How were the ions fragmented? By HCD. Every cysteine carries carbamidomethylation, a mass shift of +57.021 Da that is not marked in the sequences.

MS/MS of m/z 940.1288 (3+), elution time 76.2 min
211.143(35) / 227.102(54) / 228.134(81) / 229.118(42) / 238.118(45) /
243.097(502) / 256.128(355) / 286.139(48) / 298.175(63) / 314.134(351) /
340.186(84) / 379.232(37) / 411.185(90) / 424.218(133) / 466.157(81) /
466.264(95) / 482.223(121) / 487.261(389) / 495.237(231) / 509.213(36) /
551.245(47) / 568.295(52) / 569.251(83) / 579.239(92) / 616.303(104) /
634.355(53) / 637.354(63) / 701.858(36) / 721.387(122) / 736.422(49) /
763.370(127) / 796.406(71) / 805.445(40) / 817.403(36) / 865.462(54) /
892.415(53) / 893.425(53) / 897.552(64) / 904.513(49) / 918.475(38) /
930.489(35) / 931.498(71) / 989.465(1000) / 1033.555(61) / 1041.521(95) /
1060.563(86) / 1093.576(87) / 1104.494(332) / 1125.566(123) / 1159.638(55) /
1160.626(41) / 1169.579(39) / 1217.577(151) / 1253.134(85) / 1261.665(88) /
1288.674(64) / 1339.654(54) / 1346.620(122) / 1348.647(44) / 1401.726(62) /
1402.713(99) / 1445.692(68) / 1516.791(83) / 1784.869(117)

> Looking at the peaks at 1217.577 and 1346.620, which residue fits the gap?
The step is 129.043; glutamate (E) has residue mass 129.043 and matches it.

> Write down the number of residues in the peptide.
A total of 26 residues.

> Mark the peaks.
- 211.14: int PL
- 227.10: int PE
- 229.12: int EV
- 238.12: int PAS-18
- 243.10: b2
- 256.13: int PAS
- 286.14: a3
- 298.18: int PLS
- 314.13: b3
- 340.19: int PLE
- 379.23: int PAPL
- 411.19: b4
- 424.22: int PASPA
- 466.26: int PAPLS
- 482.22: b5
- 487.26: y4
- 495.24: y8^2+
- 551.25: b6-18
- 568.30: int PLEVE
- 569.25: b6
- 616.30: y5
- 637.35: int PLSPLE
- 763.37: y6
- 892.42: y7
- 893.43: y7 isotope
- 989.47: y8
- 1041.52: y18^2+
- 1104.49: y9
- 1125.57: y20^2+
- 1217.58: y10
- 1253.13: y23^2+
- 1346.62: y11
- 1445.69: y12
- 1784.87: y15

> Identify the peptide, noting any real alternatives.
(ac)-AEAPASPAPLSPLEVELDPEFEPQSR - firm